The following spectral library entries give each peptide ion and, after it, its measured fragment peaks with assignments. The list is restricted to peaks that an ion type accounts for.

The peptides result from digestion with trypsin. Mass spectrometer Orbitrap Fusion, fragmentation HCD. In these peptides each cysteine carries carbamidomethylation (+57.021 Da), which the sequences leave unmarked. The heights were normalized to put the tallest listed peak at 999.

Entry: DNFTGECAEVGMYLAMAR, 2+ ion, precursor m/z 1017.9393
	175.119, 541 y1
	377.198, 334 y3
	448.234, 500 y4
	561.319, 255 y5
	724.377, 382 y6
	855.420, 263 y7
	912.444, 999 y8
	1011.513, 517 y9
	1140.561, 299 y10
Confidence: very high, 99%

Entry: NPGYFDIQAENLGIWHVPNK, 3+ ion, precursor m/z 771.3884
	184.107, 133 a2
	195.075, 144 b2-NH3
	212.102, 453 b2
	228.133, 103 int. NL
	252.097, 123 b3-NH3
	261.156, 118 y2
	269.123, 175 b3
	358.207, 999 y3
	404.190, 112 a4
	415.159, 108 b4-NH3
	423.212, 109 int. WHV
	432.186, 103 b4
	457.275, 187 y4
	594.329, 182 y5
	689.365, 118 y12++
	733.370, 158 y19+++
	744.884, 122 y13-NH3++
	780.412, 299 y6
	807.363, 102 b7
	809.934, 138 y14++
	867.448, 209 y15++
	935.423, 111 b8
	940.981, 253 y16++
	950.515, 471 y8
	1051.022, 135 y18++
	1135.502, 106 b10
	1177.641, 160 y10
	1377.713, 195 y12
Confidence: very high, 99%

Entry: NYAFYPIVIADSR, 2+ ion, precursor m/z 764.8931
	136.076, 380 Imm-Y
	175.119, 149 y1
	211.144, 72 int. PI
	250.119, 442 a2
	261.087, 89 b2-NH3
	262.151, 374 y2
	278.114, 610 b2
	310.213, 73 int. PIV
	331.141, 74 b3-H2O
	332.125, 88 b3-NH3
	349.151, 709 b3
	496.220, 84 b4
	660.370, 82 y6
	870.505, 999 y8
	1033.568, 418 y9
	1180.636, 411 y10
	1251.675, 305 y11
Confidence: very high, 99%

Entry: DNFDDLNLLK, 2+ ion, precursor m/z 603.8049
	120.080, 568 Imm-F
	129.101, 190 y1-H2O
	130.086, 185 y1-NH3
	147.112, 398 y1
	202.081, 222 a2
	212.065, 199 b2-H2O
	213.049, 274 b2-NH3
	228.133, 116 int. LN
	230.076, 999 b2
	260.195, 284 y2
	373.279, 164 y3
	456.243, 111 int. DLNL
	487.321, 235 y4
	600.404, 222 y5
	715.431, 521 y6
	830.457, 788 y7
	977.523, 645 y8
Confidence: very high, 99%